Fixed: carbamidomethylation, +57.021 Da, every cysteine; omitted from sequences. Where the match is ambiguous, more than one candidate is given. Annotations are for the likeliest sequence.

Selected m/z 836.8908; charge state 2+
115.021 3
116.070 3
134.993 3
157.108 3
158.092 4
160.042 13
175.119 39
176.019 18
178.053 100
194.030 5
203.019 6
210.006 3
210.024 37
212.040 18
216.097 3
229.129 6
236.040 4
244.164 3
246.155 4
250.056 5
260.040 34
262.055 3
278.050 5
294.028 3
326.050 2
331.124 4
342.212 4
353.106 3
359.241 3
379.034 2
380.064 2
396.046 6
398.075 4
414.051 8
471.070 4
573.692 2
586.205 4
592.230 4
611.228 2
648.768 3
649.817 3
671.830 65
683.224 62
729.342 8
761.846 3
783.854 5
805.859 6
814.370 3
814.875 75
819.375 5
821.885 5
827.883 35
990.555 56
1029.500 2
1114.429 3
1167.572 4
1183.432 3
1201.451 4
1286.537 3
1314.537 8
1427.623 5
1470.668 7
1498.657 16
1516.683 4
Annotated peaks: 175.119 is y1 +R; 246.155 is y2 +A; 359.241 is y3 +L; 990.555 is y10; 671.830 is y14++; 729.342 is y15++ +D; 216.097 is b2 +TN; 331.124 is b3 +D; 683.224 is b7; 1114.429 is b12; 1201.451 is b13 +S; 1314.537 is b14 +I; 1427.623 is b15 +L; 1498.657 is b16 +A; 157.108 is y1-H2O; 158.092 is y1-NH3; 229.129 is y2-NH3; 342.212 is y3-NH3; 1286.537 is a14; 1470.668 is a16; 827.883 is precursor-H2O++; 353.106 is internal SAGD(na)
Suggested sequence: TNDSAGDGTTTASILAR, carrying a sodium ion in place of a proton (+21.982 Da) at an undetermined site
Reliability: 90%
Precursor neutral mass: 1671.767 Da

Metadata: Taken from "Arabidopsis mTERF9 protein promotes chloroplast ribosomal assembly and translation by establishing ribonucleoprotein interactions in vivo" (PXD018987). Biological source: Arabidopsis thaliana. Proteolysis was carried out with trypsin. Instrument of acquisition: Q Exactive.